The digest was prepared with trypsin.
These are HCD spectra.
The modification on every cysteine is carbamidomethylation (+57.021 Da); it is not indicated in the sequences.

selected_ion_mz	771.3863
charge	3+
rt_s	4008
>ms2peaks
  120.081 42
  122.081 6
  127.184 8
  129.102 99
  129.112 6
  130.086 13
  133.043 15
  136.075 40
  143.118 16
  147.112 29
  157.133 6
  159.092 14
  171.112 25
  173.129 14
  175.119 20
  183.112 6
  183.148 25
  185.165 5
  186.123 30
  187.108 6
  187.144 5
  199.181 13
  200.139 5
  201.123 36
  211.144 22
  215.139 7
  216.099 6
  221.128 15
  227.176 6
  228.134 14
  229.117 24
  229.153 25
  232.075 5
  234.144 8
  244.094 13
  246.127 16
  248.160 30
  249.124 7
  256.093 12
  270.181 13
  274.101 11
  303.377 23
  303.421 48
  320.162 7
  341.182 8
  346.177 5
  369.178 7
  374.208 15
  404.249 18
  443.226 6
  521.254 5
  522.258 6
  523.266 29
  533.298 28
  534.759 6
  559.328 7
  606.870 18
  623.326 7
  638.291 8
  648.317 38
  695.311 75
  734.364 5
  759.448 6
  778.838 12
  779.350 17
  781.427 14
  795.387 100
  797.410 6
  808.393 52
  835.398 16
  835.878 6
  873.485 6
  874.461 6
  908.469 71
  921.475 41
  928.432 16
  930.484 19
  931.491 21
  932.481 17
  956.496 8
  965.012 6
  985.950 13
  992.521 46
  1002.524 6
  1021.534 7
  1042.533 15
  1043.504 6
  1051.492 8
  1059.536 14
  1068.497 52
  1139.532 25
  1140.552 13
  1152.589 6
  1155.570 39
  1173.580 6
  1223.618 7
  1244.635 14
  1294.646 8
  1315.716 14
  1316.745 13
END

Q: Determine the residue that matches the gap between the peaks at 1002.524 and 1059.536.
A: The gap comes to 57.012. The residue that fits is glycine (G), residue mass 57.021.

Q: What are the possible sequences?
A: GKPIYSINEGNACLFDEGVTK, probability 0.90

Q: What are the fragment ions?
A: y7 at 795.387 | y1-H2O at 129.102 | y8 at 908.469 | y9 at 1068.497 | Imm-F at 120.081 | Imm-Y at 136.075 | b11-H2O at 1155.570 | y6 at 648.317 | y2 at 248.160 | b2 at 186.123 | y1 at 147.112 | y5 at 533.298 | y10 at 1139.532 | y4 at 404.249 | Imm-C(cam) at 133.043 | b10-NH3 at 1042.533 | int(PIY) at 374.208 | b10 at 1059.536 | b12 at 1244.635 | y1-NH3 at 130.086 | y9-NH3 at 1051.492 | b5 at 559.328 | b8 at 873.485 | b11 at 1173.580 | b7 at 759.448 | y9++ at 534.759 | b9 at 1002.524

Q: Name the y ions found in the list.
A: y1, y2, y4, y5, y6, y7, y8, y9 and y10.

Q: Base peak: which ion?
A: m/z 795.387 is assigned as y7, that is, the last 7 residues (FDEGVTK), charge 1+.